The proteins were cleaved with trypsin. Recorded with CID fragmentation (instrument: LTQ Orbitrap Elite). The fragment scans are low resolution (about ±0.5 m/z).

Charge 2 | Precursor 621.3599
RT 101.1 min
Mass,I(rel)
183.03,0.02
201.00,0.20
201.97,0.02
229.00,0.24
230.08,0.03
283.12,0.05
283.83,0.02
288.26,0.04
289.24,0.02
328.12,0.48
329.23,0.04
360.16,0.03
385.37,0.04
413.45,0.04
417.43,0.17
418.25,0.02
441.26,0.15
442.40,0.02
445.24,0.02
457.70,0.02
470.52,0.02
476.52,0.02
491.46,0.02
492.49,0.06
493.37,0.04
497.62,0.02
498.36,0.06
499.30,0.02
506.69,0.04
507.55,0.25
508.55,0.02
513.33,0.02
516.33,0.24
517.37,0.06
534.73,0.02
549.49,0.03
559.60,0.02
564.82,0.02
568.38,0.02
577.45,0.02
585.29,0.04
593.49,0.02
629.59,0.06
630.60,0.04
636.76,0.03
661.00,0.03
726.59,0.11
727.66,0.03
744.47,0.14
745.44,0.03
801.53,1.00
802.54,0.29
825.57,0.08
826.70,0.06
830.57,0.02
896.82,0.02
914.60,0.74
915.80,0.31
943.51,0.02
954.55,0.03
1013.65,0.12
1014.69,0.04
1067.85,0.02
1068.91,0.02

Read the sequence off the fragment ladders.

Given a precursor m/z of 621.3599 and a charge of 2+, the neutral mass equals 1240.705 Da.

In the y series, reading runs from the C-terminus and begins at water plus a proton (19.018):
y2 288.26: +269.24 = perhaps L/I + R (order unknown)
y3 417.43: +129.17 = E
y4 516.33: +98.90 = V
y5 629.59: +113.26 = L/I
y6 744.47: +114.88 = D
y7 801.53: +57.06 = G
y8 914.60: +113.07 = L/I
y9 1013.65: +99.05 = V
Gap from the last y ion to MH+: 228.06 = perhaps D + L/I, or E + V, or M + P, or N + N (order unknown)

Beginning at a proton (1.007), read the b ions from the N-terminus:
b2 229.00: +227.99 = perhaps D + L/I, or E + V, or M + P, or N + N (order unknown)
b3 328.12: +99.12 = V
b4 441.26: +113.14 = L/I
b ion 726.59: +285.33 = perhaps E + R, or V + W (order unknown)
b ion 825.57: +98.98 = V
b ion 954.55: +128.98 = E
What remains between the final b ion and the whole peptide (MH+, less water)? 269.15 = perhaps L/I + R (order unknown)

Together the steps give (227.99 Da)VLGDLVE(269.24 Da), with each open stretch written as its mass. Read L as L or I.

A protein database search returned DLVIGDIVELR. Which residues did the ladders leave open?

The gap of 227.99 is DL, calculated 228.111.
The gap of 269.24 is LR, calculated 269.185.
The peptide's calculated mass is 1240.703 Da.

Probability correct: 99%
Assignments: 229.00: b2, 288.26: y2, 328.12: b3, 417.43: y3, 418.25: y3 iso1, 441.26: b4, 442.40: b4 iso1, 507.55: y9++, 516.33: y4, 517.37: y4 iso1, 629.59: y5, 726.59: b7, 727.66: b7 iso1, 744.47: y6, 745.44: y6 iso1, 801.53: y7, 802.54: y7 iso1, 825.57: b8, 914.60: y8, 915.80: y8 iso1, 954.55: b9, 1013.65: y9, 1014.69: y9 iso1